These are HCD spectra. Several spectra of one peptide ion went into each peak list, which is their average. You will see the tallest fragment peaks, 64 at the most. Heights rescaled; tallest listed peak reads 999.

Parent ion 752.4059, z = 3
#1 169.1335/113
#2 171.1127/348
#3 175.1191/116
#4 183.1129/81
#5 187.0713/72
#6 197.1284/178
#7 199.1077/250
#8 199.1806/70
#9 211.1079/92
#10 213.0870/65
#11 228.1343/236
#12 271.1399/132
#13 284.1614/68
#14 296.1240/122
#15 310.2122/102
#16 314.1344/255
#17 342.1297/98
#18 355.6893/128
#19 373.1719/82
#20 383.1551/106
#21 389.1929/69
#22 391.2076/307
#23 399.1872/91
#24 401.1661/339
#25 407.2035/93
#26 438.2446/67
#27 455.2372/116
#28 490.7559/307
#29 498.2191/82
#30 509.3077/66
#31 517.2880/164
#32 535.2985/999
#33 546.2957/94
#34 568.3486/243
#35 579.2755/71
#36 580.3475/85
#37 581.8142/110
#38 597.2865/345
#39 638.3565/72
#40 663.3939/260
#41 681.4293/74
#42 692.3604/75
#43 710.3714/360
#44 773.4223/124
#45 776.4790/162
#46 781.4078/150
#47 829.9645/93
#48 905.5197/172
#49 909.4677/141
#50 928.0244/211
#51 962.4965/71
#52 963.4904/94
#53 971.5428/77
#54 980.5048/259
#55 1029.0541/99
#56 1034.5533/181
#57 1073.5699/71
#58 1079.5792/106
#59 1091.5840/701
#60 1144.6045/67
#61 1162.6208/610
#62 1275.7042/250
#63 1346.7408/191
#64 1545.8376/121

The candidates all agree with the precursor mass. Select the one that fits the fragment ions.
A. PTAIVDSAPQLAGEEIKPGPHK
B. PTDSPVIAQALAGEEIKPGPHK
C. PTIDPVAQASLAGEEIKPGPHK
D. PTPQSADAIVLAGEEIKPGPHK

B fits best.

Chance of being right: 99%
Peak identities: PV-CO internal (169.1335), a2 (171.1127), GE internal (187.0713), PV internal (197.1284), b2 (199.1077), AQA internal (271.1399), SPV internal (284.1614), b3-H2O (296.1240), PVI internal (310.2122), b3 (314.1344), a4 (373.1719), b4-H2O (383.1551), PGPH internal (389.1929), DSPV internal (399.1872), b4 (401.1661), y4 (438.2446), b5 (498.2191), PVIAQ internal (509.3077), y5 (535.2985), y10++ (546.2957), b6-H2O (579.2755), PVIAQA internal (580.3475), y11++ (581.8142), b6 (597.2865), y12++ (638.3565), y6 (663.3939), b7-H2O (692.3604), b7 (710.3714), y15++ (773.4223), y7 (776.4790), b8 (781.4078), y16++ (829.9645), y8 (905.5197), b9 (909.4677), y18++ (928.0244), b10-H2O (962.4965), y19++ (971.5428), b10 (980.5048), y20++ (1029.0541), y9 (1034.5533), y10-H2O (1073.5699), y21++ (1079.5792), y10 (1091.5840), y11-H2O (1144.6045), y11 (1162.6208), y12 (1275.7042), y13 (1346.7408), y15 (1545.8376)